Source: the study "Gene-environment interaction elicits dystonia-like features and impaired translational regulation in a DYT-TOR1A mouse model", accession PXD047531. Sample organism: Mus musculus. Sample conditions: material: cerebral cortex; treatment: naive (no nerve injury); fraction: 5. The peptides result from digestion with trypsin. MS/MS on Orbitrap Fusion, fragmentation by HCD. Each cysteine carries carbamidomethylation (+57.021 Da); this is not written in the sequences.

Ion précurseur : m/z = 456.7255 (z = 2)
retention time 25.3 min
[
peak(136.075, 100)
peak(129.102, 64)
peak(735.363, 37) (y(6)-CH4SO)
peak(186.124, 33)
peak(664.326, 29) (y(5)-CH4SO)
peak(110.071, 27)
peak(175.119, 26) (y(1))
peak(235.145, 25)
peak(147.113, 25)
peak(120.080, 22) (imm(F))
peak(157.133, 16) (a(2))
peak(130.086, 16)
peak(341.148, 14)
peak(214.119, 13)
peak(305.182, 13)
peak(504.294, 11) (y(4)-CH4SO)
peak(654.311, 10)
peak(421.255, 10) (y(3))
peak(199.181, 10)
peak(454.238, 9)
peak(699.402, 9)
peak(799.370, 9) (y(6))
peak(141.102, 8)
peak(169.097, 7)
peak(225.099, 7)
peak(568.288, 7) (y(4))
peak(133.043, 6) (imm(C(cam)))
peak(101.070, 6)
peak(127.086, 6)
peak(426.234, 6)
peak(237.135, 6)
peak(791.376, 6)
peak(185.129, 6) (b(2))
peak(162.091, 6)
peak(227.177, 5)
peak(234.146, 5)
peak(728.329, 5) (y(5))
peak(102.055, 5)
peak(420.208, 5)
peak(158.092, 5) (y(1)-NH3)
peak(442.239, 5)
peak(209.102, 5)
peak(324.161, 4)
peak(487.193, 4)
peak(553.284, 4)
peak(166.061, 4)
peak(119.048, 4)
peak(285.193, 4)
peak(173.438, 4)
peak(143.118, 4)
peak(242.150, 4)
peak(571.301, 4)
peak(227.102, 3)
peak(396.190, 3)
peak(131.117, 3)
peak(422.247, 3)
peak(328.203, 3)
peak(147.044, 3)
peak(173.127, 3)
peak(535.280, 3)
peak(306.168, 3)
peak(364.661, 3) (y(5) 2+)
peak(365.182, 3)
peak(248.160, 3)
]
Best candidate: IACM(ox)FVR [95%]
Mods: oxidation on M4; Chemical formula: C39H65N11O10S2; Share of listed intensity explained: 27%; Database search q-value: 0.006; Organism: Mus musculus; Order taken from the database: F5-V6